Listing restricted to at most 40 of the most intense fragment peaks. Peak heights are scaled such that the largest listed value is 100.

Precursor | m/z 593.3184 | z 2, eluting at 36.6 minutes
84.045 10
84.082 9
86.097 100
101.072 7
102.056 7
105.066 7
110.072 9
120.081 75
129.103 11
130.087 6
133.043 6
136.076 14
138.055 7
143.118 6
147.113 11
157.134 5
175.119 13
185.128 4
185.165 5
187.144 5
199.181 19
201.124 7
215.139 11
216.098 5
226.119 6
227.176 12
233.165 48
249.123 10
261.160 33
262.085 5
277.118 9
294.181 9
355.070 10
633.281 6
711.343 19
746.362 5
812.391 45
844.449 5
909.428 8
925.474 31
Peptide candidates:
#1 FLITGQTYSR	high
Modifications: none; Molecular formula: C54H84N14O16; Monoisotopic mass: 1184.6190 Da; Error: +2.8 ppm; Share of listed intensity explained: 71%; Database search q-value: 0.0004; Precursor neutral mass: 1184.622 Da
Assignments:
  84.045 immonium Q-NH3
  86.097 immonium L/I
  101.072 immonium Q
  120.081 immonium F
  136.076 immonium Y
  175.119 y1
  187.144 internal IT-CO
  199.181 internal LI-CO
  215.139 internal IT
  227.176 internal LI
  233.165 a2
  261.160 b2
  711.343 y6
  812.391 y7
  925.474 y8

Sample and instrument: Protease for the digest: trypsin. Fragmentation method: HCD.